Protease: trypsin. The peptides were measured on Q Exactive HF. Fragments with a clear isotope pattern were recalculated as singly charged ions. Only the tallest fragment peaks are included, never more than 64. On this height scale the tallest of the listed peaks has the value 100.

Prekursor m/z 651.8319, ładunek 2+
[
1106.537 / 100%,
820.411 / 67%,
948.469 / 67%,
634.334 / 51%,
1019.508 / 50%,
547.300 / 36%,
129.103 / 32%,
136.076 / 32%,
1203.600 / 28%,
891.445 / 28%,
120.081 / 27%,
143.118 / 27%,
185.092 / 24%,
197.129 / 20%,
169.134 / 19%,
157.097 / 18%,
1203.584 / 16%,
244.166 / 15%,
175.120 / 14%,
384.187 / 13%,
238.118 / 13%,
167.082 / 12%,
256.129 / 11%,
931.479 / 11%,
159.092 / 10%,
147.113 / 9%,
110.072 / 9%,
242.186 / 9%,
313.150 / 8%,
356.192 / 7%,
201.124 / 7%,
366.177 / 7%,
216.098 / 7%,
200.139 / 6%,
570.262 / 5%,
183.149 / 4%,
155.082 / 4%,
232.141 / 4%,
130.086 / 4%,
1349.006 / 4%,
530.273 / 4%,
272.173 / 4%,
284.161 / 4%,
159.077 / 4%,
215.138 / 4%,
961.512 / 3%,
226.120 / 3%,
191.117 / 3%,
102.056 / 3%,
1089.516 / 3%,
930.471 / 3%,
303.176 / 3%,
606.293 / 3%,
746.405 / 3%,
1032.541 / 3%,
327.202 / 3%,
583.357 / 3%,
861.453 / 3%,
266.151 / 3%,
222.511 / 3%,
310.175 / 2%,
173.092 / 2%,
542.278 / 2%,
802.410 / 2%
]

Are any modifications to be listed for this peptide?
No, there is none to report.

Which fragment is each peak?
y_1 +R (175.120), y_2 +G (232.141), y_3 +A (303.176), y_5 +PF (547.300), y_6 +S (634.334), y_7 +W (820.411), y_8 +A (891.445), y_9 +G (948.469), y_10 +A (1019.508), y_11 +S (1106.537), y_12 +P (1203.584), b_2 +VP (197.129), b_3 +S (284.161), y_5-NH3 (530.273), y_11-NH3 (1089.516), b_3-H2O (266.151), a_2 (169.134), PS-CO internal (157.097), SA internal (159.077), PS-H2O internal (167.082), PS internal (185.092), SAG internal (216.098), PSA-H2O internal (238.118), PSA internal (256.129), PSAG internal (313.150), PSAGA internal (384.187), F immonium (120.081), W immonium (159.092)

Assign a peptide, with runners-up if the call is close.
- VPSAGAWSPFAGR: 99%

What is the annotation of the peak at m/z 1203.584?
m/z 1203.584 is y_12: the last 12 residues (PSAGAWSPFAGR), charge 1+.

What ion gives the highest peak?
m/z 1106.537 = y_11; the last 11 residues (SAGAWSPFAGR), charge 1+.

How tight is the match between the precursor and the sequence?
From the calculated m/z, 651.8331, an error of -1.9 ppm follows.

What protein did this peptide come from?
Pyrimidine-specific carbamoyl phosphate synthase-aspartate carbamoyl transferase (BJF96_g2383, A0AA44WM57), residues 1802 to 1814; the same sequence is also encoded elsewhere (other genes: 1).